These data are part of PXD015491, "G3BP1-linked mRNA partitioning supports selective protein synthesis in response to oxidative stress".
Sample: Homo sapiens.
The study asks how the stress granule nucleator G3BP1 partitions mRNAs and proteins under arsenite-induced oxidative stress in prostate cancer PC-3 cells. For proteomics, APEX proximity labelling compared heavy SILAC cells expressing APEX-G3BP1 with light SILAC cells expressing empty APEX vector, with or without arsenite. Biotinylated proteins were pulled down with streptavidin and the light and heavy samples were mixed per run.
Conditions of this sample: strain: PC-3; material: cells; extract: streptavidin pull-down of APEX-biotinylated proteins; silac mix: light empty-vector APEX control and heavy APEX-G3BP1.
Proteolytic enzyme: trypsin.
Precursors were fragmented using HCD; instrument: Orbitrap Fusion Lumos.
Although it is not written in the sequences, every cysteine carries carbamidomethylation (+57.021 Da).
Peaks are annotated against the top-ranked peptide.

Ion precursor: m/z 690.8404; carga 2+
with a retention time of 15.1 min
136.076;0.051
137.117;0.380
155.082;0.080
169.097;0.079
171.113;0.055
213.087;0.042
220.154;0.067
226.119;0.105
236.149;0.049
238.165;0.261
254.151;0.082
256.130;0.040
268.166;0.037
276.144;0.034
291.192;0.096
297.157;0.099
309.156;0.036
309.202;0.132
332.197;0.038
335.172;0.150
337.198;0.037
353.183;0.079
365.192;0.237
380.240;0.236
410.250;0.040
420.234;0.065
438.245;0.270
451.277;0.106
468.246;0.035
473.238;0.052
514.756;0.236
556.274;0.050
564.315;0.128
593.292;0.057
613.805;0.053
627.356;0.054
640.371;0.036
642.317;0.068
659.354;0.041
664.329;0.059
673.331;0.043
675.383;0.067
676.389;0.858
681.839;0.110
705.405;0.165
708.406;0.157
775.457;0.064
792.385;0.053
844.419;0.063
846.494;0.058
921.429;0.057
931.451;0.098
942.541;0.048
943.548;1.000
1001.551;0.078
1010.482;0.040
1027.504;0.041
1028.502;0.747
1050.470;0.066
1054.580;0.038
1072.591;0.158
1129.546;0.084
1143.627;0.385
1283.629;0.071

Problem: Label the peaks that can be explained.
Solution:
473.24,y5
844.42,y9
931.45,y10
1028.50,y11
514.76,y11 2+
1129.55,y12
613.81,y13 2+
1283.63,y14
642.32,y14 2+
155.08,b2
353.18,b4
556.27,y12-H2O 2+
335.17,b4-H2O
681.84,parent-H2O 2+
256.13,internal-GPT

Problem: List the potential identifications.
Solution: PGPTPSGTNVGSSGR[+10.0083]
Est. probability: 0.99

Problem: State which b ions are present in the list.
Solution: b2 and b4.